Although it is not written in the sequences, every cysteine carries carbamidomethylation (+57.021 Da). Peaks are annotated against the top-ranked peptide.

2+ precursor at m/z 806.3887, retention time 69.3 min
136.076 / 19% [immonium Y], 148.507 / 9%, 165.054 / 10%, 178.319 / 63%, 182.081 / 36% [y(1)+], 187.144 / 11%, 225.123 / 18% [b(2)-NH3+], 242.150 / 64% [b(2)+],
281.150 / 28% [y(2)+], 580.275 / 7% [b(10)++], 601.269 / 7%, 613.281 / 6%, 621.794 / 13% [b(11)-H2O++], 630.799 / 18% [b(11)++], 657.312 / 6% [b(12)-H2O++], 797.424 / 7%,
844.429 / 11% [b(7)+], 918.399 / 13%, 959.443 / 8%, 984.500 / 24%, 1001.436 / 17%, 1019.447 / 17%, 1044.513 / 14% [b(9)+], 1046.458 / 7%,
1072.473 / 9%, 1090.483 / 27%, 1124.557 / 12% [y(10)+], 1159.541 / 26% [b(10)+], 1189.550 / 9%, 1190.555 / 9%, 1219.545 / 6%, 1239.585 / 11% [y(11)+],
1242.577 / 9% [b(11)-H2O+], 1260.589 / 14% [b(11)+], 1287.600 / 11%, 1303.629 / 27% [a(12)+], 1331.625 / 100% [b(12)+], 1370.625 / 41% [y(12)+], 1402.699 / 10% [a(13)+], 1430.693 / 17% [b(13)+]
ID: LQMN[Deamidated]SLRAEDTAVY, probability 99%
Modified residues: deamidation on N4
Molecular formula: C68H110N18O25S
Precursor error: +1.1 ppm
Bonds covered: 9 of 13
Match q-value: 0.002
Neutral mass: 1610.763 Da
Residues whose order the peaks leave open: L1-Q2, S5-R7, A8-E9

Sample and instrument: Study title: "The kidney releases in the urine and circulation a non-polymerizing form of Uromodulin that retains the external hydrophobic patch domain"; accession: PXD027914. The sample was sourced from Homo sapiens. Sample details: method: Orbitrap Fusion Lumos, chymotrypsin digest, EThcD. Digest: chymotrypsin. Fragmentation: HCD.